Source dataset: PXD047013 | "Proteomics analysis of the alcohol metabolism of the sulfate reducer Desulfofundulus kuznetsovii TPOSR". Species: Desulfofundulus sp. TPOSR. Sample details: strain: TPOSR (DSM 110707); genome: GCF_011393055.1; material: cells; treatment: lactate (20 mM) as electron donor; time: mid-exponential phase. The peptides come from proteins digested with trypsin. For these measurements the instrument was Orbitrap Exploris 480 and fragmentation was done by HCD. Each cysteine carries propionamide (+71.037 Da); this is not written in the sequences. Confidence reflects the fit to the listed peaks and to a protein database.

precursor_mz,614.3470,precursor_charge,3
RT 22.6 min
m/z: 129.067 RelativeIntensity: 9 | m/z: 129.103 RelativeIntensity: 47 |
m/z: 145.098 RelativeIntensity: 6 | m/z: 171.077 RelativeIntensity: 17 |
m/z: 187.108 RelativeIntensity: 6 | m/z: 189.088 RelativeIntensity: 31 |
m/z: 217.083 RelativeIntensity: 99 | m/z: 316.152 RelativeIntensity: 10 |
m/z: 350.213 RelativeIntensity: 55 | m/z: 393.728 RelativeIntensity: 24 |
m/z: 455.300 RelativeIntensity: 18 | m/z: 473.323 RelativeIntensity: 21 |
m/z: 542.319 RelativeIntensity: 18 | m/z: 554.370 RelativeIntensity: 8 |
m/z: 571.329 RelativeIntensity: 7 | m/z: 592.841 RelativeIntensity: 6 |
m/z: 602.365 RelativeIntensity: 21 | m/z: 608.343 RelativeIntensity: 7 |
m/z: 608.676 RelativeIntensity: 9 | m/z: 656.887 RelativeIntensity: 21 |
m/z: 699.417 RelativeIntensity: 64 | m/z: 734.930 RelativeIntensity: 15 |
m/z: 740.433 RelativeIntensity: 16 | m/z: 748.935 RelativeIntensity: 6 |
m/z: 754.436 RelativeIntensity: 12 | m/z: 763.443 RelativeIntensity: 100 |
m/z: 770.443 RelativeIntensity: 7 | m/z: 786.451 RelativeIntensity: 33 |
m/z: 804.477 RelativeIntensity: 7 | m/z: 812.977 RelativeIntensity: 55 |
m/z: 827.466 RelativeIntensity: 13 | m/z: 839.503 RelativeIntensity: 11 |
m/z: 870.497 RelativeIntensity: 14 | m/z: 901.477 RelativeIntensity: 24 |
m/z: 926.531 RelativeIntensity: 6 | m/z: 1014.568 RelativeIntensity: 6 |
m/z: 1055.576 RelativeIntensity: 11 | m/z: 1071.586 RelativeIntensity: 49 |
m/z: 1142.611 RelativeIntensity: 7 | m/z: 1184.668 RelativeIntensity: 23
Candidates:
- TDVGGVKIGLDSPEAVRK - firm, 99%
Molecular formula: C79H137N23O27 | Precursor mass error: +7.5 ppm | Share of listed intensity explained: 87% | Cleavages seen: 13 of 17 | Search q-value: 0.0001 | Protein: Acetyltransferase (SAMN02745219_01243, A0A1M6ELP2) | Position in protein: 510-527 | Precursor neutral mass: 1840.019 Da | Stretches of unproven order: G5-V6, A15-K18
Fragment matches:
129.103 y1-H2O
189.088 a2
217.083 b2
316.152 b3
350.213 y6++
393.728 y7++
473.323 y4
542.319 y16+++
592.841 y11++
602.365 y5
608.343 parent-H2O+++
608.676 parent-H2O+++ isotope
656.887 y12++
699.417 y6
734.930 y14++
754.436 y15-H2O++
763.443 y15++
770.443 b8
786.451 y7
812.977 y16++
827.466 b9
870.497 y17++
901.477 y8
1014.568 y9
1055.576 b11
1071.586 y10
1142.611 b12
1184.668 y11